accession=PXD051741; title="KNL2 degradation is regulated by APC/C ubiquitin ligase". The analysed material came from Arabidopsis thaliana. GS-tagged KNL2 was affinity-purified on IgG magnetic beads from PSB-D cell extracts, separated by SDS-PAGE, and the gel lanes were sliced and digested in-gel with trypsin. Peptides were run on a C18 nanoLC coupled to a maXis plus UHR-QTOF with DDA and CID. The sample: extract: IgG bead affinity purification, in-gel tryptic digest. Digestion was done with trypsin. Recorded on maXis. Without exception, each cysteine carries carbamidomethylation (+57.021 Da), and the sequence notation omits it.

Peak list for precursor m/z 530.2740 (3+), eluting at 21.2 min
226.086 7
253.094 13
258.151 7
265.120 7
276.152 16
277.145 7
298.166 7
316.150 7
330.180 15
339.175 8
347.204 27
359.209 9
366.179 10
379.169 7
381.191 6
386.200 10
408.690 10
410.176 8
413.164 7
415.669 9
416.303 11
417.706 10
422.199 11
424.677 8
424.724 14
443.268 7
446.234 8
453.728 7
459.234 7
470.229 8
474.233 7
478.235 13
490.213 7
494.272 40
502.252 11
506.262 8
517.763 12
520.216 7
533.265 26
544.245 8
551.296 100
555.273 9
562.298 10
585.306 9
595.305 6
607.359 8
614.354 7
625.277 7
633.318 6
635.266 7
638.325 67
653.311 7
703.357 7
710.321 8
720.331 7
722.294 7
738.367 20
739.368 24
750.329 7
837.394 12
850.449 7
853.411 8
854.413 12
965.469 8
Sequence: LKDHIENTSGFATR
Probability correct: 0.99
Modifications: none; Elemental formula: C68H109N21O23; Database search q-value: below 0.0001; Observed mass: 1587.800 Da
Marked peaks: y5 at 551.30 | y6 at 638.33 | b4 at 494.27 | y3 at 347.20 | y7 at 739.37 | y13^2 at 738.37 | y5^2 at 276.15 | y3-17 at 330.18 | int(DH) at 253.09 | int(DHI) at 366.18 | b5 at 607.36 | y8 at 853.41 | b7 at 850.45 | y2-18 at 258.15 | int(KDH) at 381.19